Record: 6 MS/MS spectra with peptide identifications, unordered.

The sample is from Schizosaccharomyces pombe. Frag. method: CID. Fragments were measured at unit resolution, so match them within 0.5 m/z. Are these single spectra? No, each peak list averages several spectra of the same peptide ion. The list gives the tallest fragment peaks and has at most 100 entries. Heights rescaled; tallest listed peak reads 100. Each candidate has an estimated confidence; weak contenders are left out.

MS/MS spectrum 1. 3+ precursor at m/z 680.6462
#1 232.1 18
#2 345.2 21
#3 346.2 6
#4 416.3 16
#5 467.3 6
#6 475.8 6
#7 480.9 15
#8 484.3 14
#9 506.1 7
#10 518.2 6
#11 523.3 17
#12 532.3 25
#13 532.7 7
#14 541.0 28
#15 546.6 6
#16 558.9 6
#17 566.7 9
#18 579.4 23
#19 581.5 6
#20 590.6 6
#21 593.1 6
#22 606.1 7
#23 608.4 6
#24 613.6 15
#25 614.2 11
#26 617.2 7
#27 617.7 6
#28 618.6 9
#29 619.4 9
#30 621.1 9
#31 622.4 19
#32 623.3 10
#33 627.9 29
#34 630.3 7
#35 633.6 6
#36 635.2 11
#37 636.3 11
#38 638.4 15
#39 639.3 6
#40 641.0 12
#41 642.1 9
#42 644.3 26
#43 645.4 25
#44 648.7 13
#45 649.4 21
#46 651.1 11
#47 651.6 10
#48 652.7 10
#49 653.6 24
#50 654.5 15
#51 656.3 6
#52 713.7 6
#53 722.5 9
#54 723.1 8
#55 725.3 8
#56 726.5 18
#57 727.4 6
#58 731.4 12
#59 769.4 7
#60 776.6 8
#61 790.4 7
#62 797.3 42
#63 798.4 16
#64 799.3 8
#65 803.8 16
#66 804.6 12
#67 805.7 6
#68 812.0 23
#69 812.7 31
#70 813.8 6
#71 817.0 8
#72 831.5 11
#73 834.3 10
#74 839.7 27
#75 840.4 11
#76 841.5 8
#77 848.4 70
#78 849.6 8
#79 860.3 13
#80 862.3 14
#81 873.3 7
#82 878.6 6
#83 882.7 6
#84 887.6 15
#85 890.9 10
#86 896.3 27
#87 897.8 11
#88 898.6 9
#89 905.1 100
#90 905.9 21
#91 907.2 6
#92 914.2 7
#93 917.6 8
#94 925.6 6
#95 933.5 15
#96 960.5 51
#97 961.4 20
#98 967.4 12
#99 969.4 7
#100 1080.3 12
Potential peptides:
* NDHGDVSNQLYAM(+15.99)YAIGR | high
Fragment ions:
| m/z | ion |
|---|---|
| 232.1 | y2 |
| 345.2 | y3 |
| 416.3 | y4 |
| 579.4 | y5 |
| 726.5 | y6 |
| 797.3 | y7 |
| 960.5 | y8 |
| 480.9 | y8^2 |
| 638.4 | b6 |
| 725.3 | b7 |
| 967.4 | b9 |
| 484.3 | b9^2 |
| 541.0 | b10^2 |
| 622.4 | b11^2 |
| 731.4 | b13^2 |
| 812.7 | b14^2 |
| 848.4 | b15^2 |
| 905.1 | b16^2 |
| 933.5 | b17^2 |
| 639.3 | b6+i |
| 727.4 | y6+i |
| 798.4 | y7+i |
| 961.4 | y8+i |

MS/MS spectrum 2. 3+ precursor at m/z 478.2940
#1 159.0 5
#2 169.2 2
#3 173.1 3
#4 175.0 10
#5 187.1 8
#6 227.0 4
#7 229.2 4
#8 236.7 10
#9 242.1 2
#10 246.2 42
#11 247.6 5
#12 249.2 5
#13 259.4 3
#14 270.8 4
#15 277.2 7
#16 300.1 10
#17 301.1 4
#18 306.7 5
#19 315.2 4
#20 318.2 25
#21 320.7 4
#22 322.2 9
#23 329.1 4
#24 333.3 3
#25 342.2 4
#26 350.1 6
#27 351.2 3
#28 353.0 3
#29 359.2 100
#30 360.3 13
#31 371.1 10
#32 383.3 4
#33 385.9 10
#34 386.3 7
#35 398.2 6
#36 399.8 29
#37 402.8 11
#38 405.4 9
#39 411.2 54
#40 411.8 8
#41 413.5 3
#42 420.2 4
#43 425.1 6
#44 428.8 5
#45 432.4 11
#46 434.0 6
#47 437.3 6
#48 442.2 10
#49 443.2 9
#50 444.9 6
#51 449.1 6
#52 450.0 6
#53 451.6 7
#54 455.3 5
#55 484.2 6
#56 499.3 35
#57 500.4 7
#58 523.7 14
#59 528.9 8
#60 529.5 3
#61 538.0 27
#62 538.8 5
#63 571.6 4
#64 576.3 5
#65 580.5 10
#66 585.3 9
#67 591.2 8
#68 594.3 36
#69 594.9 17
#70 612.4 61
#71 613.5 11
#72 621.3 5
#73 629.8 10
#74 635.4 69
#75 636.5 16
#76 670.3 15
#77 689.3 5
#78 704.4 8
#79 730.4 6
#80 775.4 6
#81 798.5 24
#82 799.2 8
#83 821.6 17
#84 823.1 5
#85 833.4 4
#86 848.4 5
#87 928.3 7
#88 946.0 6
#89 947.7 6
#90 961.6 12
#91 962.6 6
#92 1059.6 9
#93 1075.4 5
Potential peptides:
* KSIGLIWYLLAR | high
Fragment ions:
| m/z | ion |
|---|---|
| 175.0 | y1 |
| 246.2 | y2 |
| 359.2 | y3 |
| 236.7 | y4^2 |
| 635.4 | y5 |
| 318.2 | y5^2 |
| 821.6 | y6 |
| 411.2 | y6^2 |
| 386.3 | b4 |
| 499.3 | b5 |
| 612.4 | b6 |
| 306.7 | b6^2 |
| 798.5 | b7 |
| 399.8 | b7^2 |
| 961.6 | b8 |
| 538.0 | b9^2 |
| 594.3 | b10^2 |
| 629.8 | b11^2 |
| 342.2 | y3-NH3 |
| 455.3 | y4-NH3 |
| 528.9 | b9-H2O^2 |
| 360.3 | y3+i |
| 500.4 | b5+i |
| 613.5 | b6+i |
| 636.5 | y5+i |
| 962.6 | b8+i |

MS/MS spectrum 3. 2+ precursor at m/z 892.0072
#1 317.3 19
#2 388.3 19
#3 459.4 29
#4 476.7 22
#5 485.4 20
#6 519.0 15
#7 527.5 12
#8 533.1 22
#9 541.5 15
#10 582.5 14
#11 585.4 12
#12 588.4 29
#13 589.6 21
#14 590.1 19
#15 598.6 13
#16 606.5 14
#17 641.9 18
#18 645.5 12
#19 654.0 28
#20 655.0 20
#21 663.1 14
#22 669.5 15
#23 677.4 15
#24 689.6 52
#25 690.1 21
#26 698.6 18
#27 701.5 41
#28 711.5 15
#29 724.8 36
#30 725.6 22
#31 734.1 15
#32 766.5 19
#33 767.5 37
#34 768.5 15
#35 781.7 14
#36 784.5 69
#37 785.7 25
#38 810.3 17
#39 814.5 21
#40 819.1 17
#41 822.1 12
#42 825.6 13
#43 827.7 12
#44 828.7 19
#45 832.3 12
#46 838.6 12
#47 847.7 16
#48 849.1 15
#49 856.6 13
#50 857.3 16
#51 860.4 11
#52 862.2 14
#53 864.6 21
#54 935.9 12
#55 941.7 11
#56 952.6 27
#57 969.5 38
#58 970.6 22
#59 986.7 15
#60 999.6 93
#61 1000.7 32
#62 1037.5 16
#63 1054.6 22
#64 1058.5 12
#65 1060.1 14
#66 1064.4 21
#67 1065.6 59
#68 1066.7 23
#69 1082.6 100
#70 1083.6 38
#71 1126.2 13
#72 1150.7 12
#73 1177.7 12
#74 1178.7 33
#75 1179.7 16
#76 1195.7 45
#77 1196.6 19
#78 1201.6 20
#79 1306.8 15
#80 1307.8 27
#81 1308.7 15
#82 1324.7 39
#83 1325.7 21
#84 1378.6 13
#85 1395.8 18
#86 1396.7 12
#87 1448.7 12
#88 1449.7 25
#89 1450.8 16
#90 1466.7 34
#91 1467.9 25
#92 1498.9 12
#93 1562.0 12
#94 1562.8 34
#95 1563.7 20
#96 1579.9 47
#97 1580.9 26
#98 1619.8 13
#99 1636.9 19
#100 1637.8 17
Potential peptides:
* QRIALSDNAIIEAALGK | high
Fragment ions:
| m/z | ion |
|---|---|
| 317.3 | y3 |
| 388.3 | y4 |
| 459.4 | y5 |
| 588.4 | y6 |
| 701.5 | y7 |
| 814.5 | y8 |
| 999.6 | y10 |
| 1201.6 | y12 |
| 1498.9 | y15 |
| 582.5 | b5 |
| 669.5 | b6 |
| 784.5 | b7 |
| 969.5 | b9 |
| 1082.6 | b10 |
| 1195.7 | b11 |
| 1324.7 | b12 |
| 1395.8 | b13 |
| 1466.7 | b14 |
| 1579.9 | b15 |
| 1636.9 | b16 |
| 766.5 | b7-H2O |
| 767.5 | b7-NH3 |
| 1065.6 | b10-NH3 |
| 1177.7 | b11-H2O |
| 1178.7 | b11-NH3 |
| 1306.8 | b12-H2O |
| 819.1 | b16^2 or y16-H2O^2 |
| 768.5 | b7-NH3+i |
| 970.6 | b9+i |
| 1000.7 | y10+i |
| 1066.7 | b10-NH3+i |
| 1083.6 | b10+i |
| 1179.7 | b11-NH3+i |
| 1196.6 | b11+i |
| 1325.7 | b12+i |
| 1396.7 | b13+i |
| 1580.9 | b15+i |
| 1637.8 | b16+i |

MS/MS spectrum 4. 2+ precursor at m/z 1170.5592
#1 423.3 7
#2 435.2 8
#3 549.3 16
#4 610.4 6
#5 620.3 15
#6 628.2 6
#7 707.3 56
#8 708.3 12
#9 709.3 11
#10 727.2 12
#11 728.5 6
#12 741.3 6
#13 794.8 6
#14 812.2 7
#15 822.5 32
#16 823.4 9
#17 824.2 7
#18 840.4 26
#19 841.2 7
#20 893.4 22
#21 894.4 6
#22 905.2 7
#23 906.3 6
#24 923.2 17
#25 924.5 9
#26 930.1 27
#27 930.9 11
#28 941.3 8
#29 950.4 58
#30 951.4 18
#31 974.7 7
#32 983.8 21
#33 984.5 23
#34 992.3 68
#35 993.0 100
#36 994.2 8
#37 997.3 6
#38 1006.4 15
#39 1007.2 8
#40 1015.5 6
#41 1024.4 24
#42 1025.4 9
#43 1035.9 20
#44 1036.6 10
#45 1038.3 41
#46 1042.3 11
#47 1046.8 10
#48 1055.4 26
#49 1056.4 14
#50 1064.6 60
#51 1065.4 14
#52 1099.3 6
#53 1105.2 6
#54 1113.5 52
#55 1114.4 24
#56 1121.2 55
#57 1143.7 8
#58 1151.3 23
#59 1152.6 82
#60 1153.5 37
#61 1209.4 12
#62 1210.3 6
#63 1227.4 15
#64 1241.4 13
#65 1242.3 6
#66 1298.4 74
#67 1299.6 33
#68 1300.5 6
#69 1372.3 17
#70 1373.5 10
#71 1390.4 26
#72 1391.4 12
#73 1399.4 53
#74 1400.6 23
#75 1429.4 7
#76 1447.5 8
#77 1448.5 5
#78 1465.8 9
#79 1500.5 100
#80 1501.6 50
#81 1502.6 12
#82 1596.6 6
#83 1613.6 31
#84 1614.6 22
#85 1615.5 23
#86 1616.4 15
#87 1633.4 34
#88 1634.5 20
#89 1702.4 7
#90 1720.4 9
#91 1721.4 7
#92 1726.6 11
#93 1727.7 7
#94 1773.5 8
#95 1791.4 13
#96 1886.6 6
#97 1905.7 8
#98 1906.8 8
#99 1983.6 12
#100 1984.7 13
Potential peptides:
* IVGSPC(+57.02)LLTTGQYGWSANMER | high
Fragment ions:
| m/z | ion |
|---|---|
| 435.2 | y3 |
| 549.3 | y4 |
| 620.3 | y5 |
| 707.3 | y6 |
| 893.4 | y7 |
| 950.4 | y8 |
| 1113.5 | y9 |
| 1241.4 | y10 |
| 1298.4 | y11 |
| 1399.4 | y12 |
| 1500.5 | y13 |
| 1613.6 | y14 |
| 1726.6 | y15 |
| 1886.6 | y16 |
| 1983.6 | y17 |
| 992.3 | y17^2 |
| 1035.9 | y18^2 |
| 1064.6 | y19^2 |
| 727.2 | b7 |
| 840.4 | b8 |
| 941.3 | b9 |
| 1042.3 | b10 |
| 1099.3 | b11 |
| 1227.4 | b12 |
| 1390.4 | b13 |
| 1447.5 | b14 |
| 1905.7 | b18 |
| 1596.6 | y14-NH3 |
| 822.5 | b8-H2O |
| 923.2 | b9-H2O |
| 1024.4 | b10-H2O |
| 1209.4 | b12-H2O |
| 1429.4 | b14-H2O |
| 812.2 | a8 |
| 708.3 | y6+i |
| 823.4 | b8-H2O+i |
| 894.4 | y7+i |
| 951.4 | y8+i |
| 1025.4 | b10-H2O+i |
| 1114.4 | y9+i |
| 1210.3 | b12-H2O+i |
| 1242.3 | y10+i |
| 1299.6 | y11+i |
| 1391.4 | b13+i |
| 1400.6 | y12+i |
| 1448.5 | b14+i |
| 1501.6 | y13+i |
| 1614.6 | y14+i |
| 1727.7 | y15+i |
| 1906.8 | b18+i |
| 1984.7 | y17+i |

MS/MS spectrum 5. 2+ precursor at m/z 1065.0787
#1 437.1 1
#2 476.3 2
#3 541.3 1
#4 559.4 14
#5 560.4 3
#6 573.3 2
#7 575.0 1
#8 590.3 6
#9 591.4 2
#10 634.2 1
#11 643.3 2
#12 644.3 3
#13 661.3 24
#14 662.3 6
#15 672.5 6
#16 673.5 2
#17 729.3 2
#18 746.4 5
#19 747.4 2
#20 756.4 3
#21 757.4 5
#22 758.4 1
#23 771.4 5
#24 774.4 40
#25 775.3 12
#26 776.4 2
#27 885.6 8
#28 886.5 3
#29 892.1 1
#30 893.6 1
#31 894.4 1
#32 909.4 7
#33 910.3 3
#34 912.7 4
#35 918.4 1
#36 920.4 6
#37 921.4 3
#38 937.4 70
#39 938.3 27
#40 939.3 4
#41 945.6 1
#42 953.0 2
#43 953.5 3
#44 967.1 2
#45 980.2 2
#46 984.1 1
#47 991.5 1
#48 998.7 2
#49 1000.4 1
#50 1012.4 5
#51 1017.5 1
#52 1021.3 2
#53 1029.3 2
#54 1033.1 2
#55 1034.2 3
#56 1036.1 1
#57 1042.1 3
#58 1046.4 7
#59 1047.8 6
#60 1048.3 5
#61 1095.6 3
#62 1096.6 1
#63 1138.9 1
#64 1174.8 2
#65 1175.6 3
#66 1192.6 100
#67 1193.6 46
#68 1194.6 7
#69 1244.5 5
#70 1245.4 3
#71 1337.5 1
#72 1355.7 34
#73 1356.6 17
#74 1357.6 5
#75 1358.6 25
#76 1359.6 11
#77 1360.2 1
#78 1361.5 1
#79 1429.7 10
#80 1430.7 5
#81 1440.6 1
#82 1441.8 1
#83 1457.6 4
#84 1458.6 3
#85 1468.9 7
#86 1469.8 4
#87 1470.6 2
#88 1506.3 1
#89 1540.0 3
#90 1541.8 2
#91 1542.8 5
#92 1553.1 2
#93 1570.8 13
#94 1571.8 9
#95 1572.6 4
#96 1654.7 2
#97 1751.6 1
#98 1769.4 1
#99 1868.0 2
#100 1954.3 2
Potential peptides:
* Q(-17.03)LHNNAIYPPINVLPSLSR | high
Fragment ions:
| m/z | ion |
|---|---|
| 559.4 | y5 |
| 672.5 | y6 |
| 771.4 | y7 |
| 885.6 | y8 |
| 998.7 | y9 |
| 1095.6 | y10 |
| 1192.6 | y11 |
| 1355.7 | y12 |
| 1468.9 | y13 |
| 1540.0 | y14 |
| 590.3 | b5 |
| 661.3 | b6 |
| 774.4 | b7 |
| 937.4 | b8 |
| 1244.5 | b11 |
| 1358.6 | b12 |
| 1457.6 | b13 |
| 1570.8 | b14 |
| 1174.8 | y11-H2O |
| 1175.6 | y11-NH3 |
| 644.3 | b6-NH3 |
| 756.4 | b7-H2O |
| 757.4 | b7-NH3 |
| 920.4 | b8-NH3 |
| 746.4 | a7 |
| 909.4 | a8 |
| 1429.7 | a13 |
| 1542.8 | a14 |
| 560.4 | y5+i |
| 591.4 | b5+i |
| 662.3 | b6+i |
| 673.5 | y6+i |
| 758.4 | b7-NH3+i |
| 775.3 | b7+i |
| 886.5 | y8+i |
| 921.4 | b8-NH3+i |
| 938.3 | b8+i |
| 1096.6 | y10+i |
| 1193.6 | y11+i |
| 1245.4 | b11+i |
| 1356.6 | y12+i |
| 1359.6 | b12+i |
| 1458.6 | b13+i |
| 1469.8 | y13+i |
| 1571.8 | b14+i |

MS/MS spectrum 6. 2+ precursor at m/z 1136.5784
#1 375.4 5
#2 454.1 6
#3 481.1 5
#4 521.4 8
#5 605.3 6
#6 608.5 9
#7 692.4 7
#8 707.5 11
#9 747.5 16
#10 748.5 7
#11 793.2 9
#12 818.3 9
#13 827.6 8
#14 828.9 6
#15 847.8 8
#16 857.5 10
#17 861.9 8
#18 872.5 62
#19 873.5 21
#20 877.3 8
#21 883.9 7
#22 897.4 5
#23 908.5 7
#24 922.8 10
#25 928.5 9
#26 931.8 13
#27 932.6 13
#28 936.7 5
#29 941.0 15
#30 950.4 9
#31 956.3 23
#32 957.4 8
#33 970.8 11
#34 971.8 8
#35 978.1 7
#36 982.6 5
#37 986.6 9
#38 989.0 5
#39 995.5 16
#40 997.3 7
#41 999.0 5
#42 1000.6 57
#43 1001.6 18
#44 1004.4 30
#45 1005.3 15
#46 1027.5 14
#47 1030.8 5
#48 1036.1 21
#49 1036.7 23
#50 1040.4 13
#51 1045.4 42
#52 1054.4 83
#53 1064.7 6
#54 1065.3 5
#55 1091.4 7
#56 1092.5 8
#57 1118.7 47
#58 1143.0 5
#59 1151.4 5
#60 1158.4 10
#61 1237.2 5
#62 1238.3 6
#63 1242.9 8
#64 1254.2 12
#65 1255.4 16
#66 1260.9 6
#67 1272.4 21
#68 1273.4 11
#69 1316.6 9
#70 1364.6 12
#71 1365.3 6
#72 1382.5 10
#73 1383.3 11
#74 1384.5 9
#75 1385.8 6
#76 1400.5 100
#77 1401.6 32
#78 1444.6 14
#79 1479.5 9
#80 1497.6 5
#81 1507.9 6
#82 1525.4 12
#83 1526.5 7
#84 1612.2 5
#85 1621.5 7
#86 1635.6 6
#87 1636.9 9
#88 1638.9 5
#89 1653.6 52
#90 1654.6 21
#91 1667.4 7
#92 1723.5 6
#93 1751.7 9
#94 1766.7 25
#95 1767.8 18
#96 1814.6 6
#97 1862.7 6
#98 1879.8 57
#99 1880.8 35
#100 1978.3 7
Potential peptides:
* KSEIFSTYSDNQPGVLIQVF | high
Fragment ions:
| m/z | ion |
|---|---|
| 872.5 | y8 |
| 1000.6 | y9 |
| 1316.6 | y12 |
| 605.3 | b5 |
| 793.2 | b7 |
| 956.3 | b8 |
| 1158.4 | b10 |
| 1272.4 | b11 |
| 1400.5 | b12 |
| 1497.6 | b13 |
| 1653.6 | b15 |
| 1766.7 | b16 |
| 1879.8 | b17 |
| 1004.4 | b18^2 |
| 1054.4 | b19^2 |
| 1255.4 | b11-NH3 |
| 1382.5 | b12-H2O |
| 1635.6 | b15-H2O |
| 1862.7 | b17-NH3 |
| 1479.5 | b13-H2O or y13 |
| 873.5 | y8+i |
| 957.4 | b8+i |
| 1001.6 | y9+i |
| 1273.4 | b11+i |
| 1401.6 | b12+i |
| 1654.6 | b15+i |
| 1767.8 | b16+i |
| 1880.8 | b17+i |